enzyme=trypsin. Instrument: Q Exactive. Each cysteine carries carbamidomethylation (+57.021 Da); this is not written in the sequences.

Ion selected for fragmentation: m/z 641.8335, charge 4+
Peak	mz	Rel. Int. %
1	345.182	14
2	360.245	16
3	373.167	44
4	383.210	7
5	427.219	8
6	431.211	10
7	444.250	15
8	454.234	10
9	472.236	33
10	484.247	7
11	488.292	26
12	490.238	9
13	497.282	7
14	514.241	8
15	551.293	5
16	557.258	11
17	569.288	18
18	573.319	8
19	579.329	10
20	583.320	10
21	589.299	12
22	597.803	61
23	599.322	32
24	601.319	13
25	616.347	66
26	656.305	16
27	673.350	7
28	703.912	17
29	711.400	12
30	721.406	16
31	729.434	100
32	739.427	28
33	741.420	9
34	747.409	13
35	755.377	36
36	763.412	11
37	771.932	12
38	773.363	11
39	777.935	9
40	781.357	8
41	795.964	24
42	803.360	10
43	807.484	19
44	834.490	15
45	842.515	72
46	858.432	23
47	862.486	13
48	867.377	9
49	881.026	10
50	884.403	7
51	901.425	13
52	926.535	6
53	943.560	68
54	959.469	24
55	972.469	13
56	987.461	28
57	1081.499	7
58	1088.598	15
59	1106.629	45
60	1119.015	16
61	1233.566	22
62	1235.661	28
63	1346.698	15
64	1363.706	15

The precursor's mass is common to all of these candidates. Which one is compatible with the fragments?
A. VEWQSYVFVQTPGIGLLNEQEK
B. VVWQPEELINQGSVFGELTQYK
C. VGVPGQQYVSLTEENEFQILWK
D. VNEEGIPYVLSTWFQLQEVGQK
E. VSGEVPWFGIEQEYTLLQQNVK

Pick E, VSGEVPWFGIEQEYTLLQQNVK.

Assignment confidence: 99%
Identified fragments: 345.182 (a4) | 373.167 (b4) | 383.210 (internal VPW) | 431.211 (internal PWF) | 444.250 (a5) | 454.234 (b5-H2O) | 472.236 (b5) | 488.292 (y4) | 551.293 (b6-H2O) | 569.288 (b6) | 599.322 (y5-NH3) | 601.319 (internal PWFGI) | 616.347 (y5) | 673.350 (y11-H2O++) | 729.434 (y6) | 755.377 (b7) | 842.515 (y7) | 926.535 (y8-NH3) | 943.560 (y8) | 959.469 (b9) | 1088.598 (y9-H2O) | 1106.629 (y9) | 1235.661 (y10) | 1346.698 (y11-NH3) | 1363.706 (y11)